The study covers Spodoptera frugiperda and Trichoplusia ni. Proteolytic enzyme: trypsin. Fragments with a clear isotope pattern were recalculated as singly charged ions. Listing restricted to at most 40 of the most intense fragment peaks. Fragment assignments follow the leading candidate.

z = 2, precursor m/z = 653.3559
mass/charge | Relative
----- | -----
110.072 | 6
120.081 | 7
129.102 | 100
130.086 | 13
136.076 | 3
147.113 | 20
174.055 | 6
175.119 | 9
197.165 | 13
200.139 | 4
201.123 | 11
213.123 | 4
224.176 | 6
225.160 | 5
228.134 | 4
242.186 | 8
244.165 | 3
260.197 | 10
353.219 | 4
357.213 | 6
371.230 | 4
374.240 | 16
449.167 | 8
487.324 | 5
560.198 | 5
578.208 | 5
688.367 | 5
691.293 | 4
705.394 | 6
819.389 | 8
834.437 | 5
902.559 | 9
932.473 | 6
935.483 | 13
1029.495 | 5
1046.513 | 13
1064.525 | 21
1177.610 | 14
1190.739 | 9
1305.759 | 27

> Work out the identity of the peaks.
* 147.113 = y1
* 260.197 = y2
* 374.240 = y3
* 487.324 = y4
* 705.394 = y5
* 834.437 = y6
* 935.483 = y7
* 1064.525 = y8
* 1177.610 = y9
* 242.186 = b2
* 371.230 = b3
* 819.389 = b6
* 932.473 = b7
* 1046.513 = b8
* 129.102 = y1-18
* 130.086 = y1-17
* 357.213 = y3-17
* 688.367 = y5-17
* 224.176 = b2-18
* 225.160 = b2-17
* 353.219 = b3-18
* 1029.495 = b8-17
* 200.139 = IN-28 internal
* 228.134 = IN internal
* 449.167 = TEW[Dioxidation] internal
* 578.208 = ETEW[Dioxidation] internal

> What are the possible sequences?
  KLETEW[Dioxidation]INLK, probability 90%